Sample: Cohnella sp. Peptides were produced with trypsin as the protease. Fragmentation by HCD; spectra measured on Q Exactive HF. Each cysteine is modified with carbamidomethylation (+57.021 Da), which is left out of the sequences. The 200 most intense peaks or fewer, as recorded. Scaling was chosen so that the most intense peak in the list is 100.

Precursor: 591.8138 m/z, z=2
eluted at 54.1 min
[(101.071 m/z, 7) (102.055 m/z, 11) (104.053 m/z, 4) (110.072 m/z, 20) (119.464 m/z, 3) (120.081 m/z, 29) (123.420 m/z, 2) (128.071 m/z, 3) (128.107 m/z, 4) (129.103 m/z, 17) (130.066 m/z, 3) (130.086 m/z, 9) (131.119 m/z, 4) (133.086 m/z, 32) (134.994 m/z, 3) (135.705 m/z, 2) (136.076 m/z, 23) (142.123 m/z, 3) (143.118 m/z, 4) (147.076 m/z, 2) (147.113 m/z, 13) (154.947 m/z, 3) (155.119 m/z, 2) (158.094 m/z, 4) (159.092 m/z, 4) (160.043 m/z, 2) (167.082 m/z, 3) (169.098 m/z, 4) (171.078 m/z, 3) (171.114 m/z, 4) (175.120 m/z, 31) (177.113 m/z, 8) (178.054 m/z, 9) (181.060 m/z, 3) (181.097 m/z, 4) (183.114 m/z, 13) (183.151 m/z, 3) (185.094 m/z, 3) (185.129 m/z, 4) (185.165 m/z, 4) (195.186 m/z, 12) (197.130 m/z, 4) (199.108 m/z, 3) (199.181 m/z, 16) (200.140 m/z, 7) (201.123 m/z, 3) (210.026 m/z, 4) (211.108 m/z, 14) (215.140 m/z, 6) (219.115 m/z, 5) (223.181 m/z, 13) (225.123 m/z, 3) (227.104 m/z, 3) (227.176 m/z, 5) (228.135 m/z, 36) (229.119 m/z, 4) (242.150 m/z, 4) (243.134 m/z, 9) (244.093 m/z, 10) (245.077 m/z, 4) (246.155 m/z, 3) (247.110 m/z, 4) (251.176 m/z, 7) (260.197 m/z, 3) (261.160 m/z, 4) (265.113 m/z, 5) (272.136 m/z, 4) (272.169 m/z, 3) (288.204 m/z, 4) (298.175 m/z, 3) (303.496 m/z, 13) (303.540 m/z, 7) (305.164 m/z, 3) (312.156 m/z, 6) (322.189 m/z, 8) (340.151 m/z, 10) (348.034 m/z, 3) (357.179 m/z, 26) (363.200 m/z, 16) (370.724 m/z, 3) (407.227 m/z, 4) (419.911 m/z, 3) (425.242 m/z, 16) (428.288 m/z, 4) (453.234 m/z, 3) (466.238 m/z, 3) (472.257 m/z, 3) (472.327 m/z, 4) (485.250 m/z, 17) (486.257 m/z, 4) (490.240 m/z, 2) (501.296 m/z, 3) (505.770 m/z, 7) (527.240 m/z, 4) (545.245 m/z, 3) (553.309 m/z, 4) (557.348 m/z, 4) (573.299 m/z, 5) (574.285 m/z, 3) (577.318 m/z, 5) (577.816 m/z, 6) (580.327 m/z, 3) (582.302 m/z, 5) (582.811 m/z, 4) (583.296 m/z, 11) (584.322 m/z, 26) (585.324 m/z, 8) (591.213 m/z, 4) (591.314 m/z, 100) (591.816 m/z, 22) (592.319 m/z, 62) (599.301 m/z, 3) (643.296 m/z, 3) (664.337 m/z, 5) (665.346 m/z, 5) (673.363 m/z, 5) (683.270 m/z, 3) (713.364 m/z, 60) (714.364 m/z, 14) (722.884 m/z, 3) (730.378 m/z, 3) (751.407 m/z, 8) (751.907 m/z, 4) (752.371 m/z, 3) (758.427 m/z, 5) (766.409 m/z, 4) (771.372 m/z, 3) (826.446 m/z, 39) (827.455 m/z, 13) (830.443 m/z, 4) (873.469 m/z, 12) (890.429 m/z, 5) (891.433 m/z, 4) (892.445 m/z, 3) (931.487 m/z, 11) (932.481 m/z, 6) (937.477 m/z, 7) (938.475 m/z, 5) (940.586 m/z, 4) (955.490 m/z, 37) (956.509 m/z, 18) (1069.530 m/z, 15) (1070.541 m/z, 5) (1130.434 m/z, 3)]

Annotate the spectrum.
{"713.364": "y5", "826.446": "y6", "955.490": "y7", "228.135": "b2", "175.120": "y1", "120.081": "F immonium", "357.179": "b3", "584.322": "y4", "136.076": "Y immonium", "591.816": "precursor 2+", "485.250": "y3", "1069.530": "y8", "211.108": "b2-NH3", "714.364": "y5 iso1", "827.455": "y6 iso1", "583.296": "precursor-NH3 2+", "102.055": "E immonium", "244.093": "internal NE", "340.151": "b3-NH3", "243.134": "internal EL", "322.189": "y2", "585.324": "y4 iso1", "937.477": "y7-H2O", "200.140": "a2", "215.140": "internal EL-CO", "1070.541": "y8 iso1", "938.475": "y7-H2O iso1", "486.257": "y3 iso1", "582.811": "precursor-H2O 2+", "229.119": "internal EV", "158.094": "y1-NH3", "305.164": "y2-NH3", "599.301": "b5", "225.123": "internal EL-H2O", "453.234": "b4-NH3", "201.123": "internal EV-CO"}

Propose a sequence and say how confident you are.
{"LNELEVYFR": "almost certain"}

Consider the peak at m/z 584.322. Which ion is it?
The ion y4 gives the peak at m/z 584.322; it corresponds to the last 4 residues (VYFR), charge 1+.